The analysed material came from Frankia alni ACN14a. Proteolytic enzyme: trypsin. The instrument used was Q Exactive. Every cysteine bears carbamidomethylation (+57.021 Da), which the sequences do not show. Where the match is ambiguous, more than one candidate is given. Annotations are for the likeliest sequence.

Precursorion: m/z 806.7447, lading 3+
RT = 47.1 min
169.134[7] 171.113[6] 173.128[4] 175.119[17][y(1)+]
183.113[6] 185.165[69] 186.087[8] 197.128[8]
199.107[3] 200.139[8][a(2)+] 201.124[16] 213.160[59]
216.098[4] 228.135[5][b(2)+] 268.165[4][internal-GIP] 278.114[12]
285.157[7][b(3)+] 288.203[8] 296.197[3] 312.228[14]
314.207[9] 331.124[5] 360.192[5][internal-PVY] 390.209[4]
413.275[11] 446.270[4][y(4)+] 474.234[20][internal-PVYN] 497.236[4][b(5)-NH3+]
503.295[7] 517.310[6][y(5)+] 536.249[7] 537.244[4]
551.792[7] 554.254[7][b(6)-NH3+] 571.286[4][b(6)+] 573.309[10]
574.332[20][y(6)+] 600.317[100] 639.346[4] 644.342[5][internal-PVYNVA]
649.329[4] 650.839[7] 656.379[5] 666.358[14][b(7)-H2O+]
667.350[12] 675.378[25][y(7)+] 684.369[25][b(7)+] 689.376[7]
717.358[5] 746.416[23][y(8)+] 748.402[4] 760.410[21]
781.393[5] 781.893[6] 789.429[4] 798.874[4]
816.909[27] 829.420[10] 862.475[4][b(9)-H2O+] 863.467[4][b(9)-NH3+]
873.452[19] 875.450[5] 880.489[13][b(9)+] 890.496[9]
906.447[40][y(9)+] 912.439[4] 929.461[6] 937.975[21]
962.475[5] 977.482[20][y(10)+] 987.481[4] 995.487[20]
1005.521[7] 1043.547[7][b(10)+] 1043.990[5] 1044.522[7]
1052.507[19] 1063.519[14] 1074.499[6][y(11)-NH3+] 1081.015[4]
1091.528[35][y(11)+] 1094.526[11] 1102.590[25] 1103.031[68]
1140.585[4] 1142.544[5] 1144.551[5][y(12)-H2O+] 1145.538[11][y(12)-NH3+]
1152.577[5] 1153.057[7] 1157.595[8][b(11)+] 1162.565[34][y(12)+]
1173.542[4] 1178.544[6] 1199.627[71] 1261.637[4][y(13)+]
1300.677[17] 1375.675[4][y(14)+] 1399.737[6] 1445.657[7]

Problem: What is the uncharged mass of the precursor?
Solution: Subtract 1.00728 from the m/z and multiply the result by 3: 2417.212 Da.

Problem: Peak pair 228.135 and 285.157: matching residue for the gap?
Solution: Gap of 57.022 observed, consistent with residue mass 57.021 for glycine (G).

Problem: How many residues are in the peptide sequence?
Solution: 24 residues in total.

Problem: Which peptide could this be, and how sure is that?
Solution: QVGQTGIPVYNVANACATGATAVR [firm]
Likely interfering peptide: LVTNDEIAQRVDTSDAWIQSR [z=3] - 213.160 b(2)+, 314.207 b(3)+, 390.209 y(3)+, 503.295 y(4)+, 689.376 y(5)+, 760.410 y(6)+, 962.475 y(8)+, 1063.519 y(9)+, 1178.544 y(10)+